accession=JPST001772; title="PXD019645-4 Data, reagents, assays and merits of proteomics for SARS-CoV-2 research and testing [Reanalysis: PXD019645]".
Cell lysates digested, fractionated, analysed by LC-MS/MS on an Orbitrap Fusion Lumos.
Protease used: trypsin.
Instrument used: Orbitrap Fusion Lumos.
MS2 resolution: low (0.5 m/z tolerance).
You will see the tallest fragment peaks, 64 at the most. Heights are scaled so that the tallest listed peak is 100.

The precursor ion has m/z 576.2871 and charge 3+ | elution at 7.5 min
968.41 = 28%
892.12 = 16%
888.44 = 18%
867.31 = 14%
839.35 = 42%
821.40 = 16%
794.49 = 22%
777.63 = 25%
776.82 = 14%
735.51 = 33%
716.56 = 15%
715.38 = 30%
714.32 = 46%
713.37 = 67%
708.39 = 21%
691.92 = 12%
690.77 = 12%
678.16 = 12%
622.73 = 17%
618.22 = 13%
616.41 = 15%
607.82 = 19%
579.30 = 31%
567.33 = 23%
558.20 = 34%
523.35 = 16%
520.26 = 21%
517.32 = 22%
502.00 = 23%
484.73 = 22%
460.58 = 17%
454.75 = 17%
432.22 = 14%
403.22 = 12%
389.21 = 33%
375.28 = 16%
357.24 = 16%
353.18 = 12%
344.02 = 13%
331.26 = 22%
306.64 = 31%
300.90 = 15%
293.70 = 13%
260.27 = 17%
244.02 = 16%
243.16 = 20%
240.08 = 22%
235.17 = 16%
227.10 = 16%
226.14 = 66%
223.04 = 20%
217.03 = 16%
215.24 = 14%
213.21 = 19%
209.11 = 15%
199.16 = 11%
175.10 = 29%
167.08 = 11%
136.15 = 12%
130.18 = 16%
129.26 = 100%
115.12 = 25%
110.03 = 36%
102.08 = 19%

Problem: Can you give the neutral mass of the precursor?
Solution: A neutral mass of 1725.839 Da follows from (m/z − 1.00728) × 3.

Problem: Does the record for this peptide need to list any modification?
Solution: No.

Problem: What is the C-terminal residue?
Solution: That is arginine (R).

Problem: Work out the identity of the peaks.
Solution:
136.15: imm. Y
175.10: y1
240.08: b2-H2O
432.22: y3
484.73: y7^2
579.30: y4
622.73: y9^2
708.39: y5
735.51: y11^2
776.82: b12^2
839.35: y6
888.44: b7
968.41: y7

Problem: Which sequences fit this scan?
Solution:
#1 KEPQYLEMEFKER (prob. 99%)

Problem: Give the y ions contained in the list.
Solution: y1, y3, y4, y5, y6, y7, y9 and y11.

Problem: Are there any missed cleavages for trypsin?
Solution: The count is 2, after K1 and K11.

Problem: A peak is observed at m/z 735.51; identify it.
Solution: The ion y11^2 gives the peak at m/z 735.51; it corresponds to the last 11 residues (PQYLEMEFKER), charge 2+.